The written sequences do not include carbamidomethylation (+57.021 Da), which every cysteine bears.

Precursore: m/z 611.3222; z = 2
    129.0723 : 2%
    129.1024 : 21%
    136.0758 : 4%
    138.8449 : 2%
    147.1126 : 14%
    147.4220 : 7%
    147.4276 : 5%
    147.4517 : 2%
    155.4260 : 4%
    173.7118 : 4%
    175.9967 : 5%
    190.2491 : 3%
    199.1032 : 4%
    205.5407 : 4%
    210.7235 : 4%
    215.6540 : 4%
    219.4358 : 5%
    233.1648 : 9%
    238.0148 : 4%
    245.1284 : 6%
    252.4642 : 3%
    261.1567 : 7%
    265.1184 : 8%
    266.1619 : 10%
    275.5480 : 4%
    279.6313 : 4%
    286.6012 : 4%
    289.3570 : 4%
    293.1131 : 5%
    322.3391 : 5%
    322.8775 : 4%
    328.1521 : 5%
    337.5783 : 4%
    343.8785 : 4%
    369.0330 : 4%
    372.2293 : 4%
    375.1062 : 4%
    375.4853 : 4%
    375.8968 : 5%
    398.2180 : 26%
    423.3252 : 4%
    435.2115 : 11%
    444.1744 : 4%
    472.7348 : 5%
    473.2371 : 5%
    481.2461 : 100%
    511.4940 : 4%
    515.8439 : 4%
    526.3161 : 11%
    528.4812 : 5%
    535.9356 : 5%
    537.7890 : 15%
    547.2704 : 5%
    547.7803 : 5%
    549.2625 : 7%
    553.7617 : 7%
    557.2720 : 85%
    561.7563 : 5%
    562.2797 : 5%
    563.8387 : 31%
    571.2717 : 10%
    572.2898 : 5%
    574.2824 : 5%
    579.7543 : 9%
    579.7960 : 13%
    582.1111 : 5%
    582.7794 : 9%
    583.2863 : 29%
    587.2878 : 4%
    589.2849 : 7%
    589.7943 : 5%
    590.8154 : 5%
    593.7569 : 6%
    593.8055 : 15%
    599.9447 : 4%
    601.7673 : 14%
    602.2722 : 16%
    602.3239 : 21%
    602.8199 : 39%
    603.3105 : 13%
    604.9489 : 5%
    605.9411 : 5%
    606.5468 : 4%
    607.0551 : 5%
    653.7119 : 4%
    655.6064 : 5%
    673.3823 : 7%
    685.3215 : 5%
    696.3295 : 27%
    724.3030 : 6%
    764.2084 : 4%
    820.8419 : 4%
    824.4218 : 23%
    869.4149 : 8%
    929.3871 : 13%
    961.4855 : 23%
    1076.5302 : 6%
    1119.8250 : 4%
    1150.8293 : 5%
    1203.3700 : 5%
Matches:
1) FLHKFSNSNK (0.99)
Modified residues: none | Monoisotopic mass: 1220.6302 Da | Measured neutral mass: 1220.630 Da
Peaks accounted for: 147.11 is y(1), 549.26 is y(5), 696.33 is y(6), 824.42 is y(7), 537.79 is y(9)++, 261.16 is b(2), 398.22 is b(3), 526.32 is b(4), 673.38 is b(5), 961.49 is b(8), 481.25 is b(8)++, 129.10 is y(1)-H2O, 472.73 is b(8)-NH3++, 233.16 is a(2), 602.32 is precursor-H2O++, 473.24 is b(8)-NH3++ 13C

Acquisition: Conditions of this sample: run type: standard. Fragmentation | HCD. The sample consists of synthetic peptides.